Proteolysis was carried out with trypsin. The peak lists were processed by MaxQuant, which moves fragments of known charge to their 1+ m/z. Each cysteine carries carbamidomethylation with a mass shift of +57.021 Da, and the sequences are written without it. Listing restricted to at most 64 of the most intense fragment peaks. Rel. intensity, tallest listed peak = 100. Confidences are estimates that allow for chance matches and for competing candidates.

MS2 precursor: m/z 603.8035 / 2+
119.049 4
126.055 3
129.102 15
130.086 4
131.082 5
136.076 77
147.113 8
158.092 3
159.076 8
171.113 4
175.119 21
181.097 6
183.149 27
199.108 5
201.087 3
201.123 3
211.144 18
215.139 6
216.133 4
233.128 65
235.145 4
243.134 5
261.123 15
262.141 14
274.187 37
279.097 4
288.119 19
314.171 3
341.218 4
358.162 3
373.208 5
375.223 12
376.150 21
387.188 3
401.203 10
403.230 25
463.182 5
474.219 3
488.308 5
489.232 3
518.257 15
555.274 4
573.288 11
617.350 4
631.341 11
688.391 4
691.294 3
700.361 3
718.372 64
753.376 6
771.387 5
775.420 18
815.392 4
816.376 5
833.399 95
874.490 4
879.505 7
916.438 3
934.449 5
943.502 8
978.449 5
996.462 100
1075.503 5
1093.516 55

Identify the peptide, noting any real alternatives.
LPYDSLDEVR (confidence 99%)

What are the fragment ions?
- 136.076: immonium Y
- 158.092: y1-NH3
- 175.119: y1
- 183.149: a2
- 201.123: internal-SL
- 211.144: b2
- 233.128: internal-PY-CO
- 261.123: internal-PY
- 274.187: y2
- 279.097: internal-YD
- 358.162: internal-LDE
- 376.150: internal-PYD
- 403.230: y3
- 463.182: internal-PYDS
- 489.232: b4
- 518.257: y4
- 631.341: y5
- 691.294: internal-PYDSLD
- 700.361: y6-H2O
- 718.372: y6
- 815.392: y7-H2O
- 816.376: y7-NH3
- 833.399: y7
- 978.449: y8-H2O
- 996.462: y8
- 1075.503: y9-H2O
- 1093.516: y9

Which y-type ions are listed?
y1, y2, y3, y4, y5, y6, y7, y8 and y9.

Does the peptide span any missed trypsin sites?
There are none.

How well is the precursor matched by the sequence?
The error is -0.3 ppm, given a calculated m/z of 603.8037.

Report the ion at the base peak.
Ion y8 is the peak at m/z 996.462: the last 8 residues (YDSLDEVR), charge 1+.